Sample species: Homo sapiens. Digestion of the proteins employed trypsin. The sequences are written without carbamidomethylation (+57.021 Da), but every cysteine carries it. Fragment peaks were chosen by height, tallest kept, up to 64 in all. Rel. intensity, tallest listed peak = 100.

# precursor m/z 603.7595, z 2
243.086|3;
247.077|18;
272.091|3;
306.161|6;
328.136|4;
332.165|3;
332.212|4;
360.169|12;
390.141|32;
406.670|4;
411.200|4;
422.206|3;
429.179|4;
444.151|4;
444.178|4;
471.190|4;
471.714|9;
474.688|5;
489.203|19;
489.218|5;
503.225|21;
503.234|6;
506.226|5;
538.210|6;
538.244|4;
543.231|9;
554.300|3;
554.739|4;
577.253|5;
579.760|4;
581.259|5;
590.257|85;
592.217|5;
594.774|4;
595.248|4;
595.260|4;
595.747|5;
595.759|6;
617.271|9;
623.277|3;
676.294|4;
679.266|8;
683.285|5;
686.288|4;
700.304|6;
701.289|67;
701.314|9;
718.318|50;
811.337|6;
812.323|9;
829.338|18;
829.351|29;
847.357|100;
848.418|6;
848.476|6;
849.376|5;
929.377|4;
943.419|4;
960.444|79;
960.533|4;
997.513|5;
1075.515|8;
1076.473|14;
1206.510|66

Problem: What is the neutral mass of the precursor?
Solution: The calculation (m/z − 1.00728) × 2 returns 1205.504 Da.

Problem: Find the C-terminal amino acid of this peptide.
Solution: Lysine, written K.

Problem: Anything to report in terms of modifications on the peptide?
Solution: Modified: yes (phosphorylation on Y8).

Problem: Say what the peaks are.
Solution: y2 +Y[Phospho]K = 390.141 | y3 +L = 503.225 | y4 +S = 590.257 | y5 +Q = 718.318 | y6 +E = 847.357 | y7 +I = 960.444 | y8++ +D = 538.244 | b2 +MD = 247.077 | b4 +IE = 489.203 | b5 +Q = 617.271 | y5-H2O = 700.304 | y5-NH3 = 701.289 | y6-H2O = 829.351 | y7-NH3 = 943.419 | y7-H2O++ = 471.714 | b4-H2O = 471.190 | b6-H2O = 686.288 | a3 = 332.165 | precursor-NH3++ = 595.248 | precursor = 1206.510 | internal SLY[Phospho] = 444.151

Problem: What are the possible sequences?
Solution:
#1 MDIEQSLY[Phospho]K | almost certain

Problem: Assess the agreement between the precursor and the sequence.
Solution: theoretical_mz=603.7592; error=+0.4 ppm.

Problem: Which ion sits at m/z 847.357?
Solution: The annotation at m/z 847.357 is y6, which stands for the last 6 residues (EQSLYK), charge 1+.

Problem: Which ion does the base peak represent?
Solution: Identity of m/z 847.357: y6 - the last 6 residues (EQSLYK), charge 1+.